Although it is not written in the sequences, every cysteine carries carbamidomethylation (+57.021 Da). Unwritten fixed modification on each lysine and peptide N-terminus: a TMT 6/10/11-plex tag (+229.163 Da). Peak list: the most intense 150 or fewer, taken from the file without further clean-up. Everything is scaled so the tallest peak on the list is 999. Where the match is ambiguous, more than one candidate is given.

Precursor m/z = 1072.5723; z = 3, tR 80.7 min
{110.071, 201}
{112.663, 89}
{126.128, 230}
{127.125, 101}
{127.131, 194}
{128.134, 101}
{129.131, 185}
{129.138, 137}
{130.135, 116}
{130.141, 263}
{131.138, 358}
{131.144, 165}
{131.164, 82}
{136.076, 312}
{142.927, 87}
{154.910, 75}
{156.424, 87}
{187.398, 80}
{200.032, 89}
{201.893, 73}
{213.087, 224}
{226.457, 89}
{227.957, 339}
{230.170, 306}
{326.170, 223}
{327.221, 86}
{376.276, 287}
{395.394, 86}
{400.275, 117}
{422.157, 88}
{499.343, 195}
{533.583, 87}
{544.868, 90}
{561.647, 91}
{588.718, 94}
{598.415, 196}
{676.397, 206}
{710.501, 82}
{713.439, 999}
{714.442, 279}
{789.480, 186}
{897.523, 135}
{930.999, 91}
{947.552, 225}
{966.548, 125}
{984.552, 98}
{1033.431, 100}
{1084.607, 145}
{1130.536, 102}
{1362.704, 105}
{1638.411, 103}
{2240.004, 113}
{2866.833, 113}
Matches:
  LGVVDPSSYSQPDLITTEHSALNWK | firm
Modified residues: only the fixed ones
Formula: C139[13C]8H229N33[15N]2O45
Theoretical neutral mass: 3214.6916 Da
Share of listed intensity explained: 73%
Bonds covered: 12 of 24
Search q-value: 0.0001
Measured neutral mass: 3214.695 Da
Fragment matches: imm H at 110.071, tag reporter at 126.128, tag reporter at 127.125, tag reporter at 127.131, tag reporter at 128.134, tag reporter at 129.131, tag reporter at 129.138, tag reporter at 130.135, tag reporter at 130.141, tag reporter at 131.138, tag reporter at 131.144, imm Y at 136.076, int. DP at 213.087, tag ion at 230.170, int. PDL at 326.170, y1 at 376.276, b2 at 400.275, b3 at 499.343, b4 at 598.415, y3 at 676.397, b5 at 713.439, b5 iso1 at 714.442, y4 at 789.480, b7 at 897.523, y6 at 947.552, b8-H2O at 966.548, b8 at 984.552, y7 at 1084.607, b11 at 1362.704

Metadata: Sampled organism(s): Drosophila melanogaster. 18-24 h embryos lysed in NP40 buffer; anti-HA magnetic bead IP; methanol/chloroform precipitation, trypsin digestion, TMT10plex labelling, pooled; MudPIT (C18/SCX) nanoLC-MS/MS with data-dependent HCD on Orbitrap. Sample conditions: material: embryos; time: 18-24 h after egg laying; extract: anti-HA immunoprecipitation; mixed conditions: BRWD3-HA IP and Oregon-R control IP, 3 replicates each. Proteins were digested with trypsin. Acquired on Orbitrap Fusion with HCD.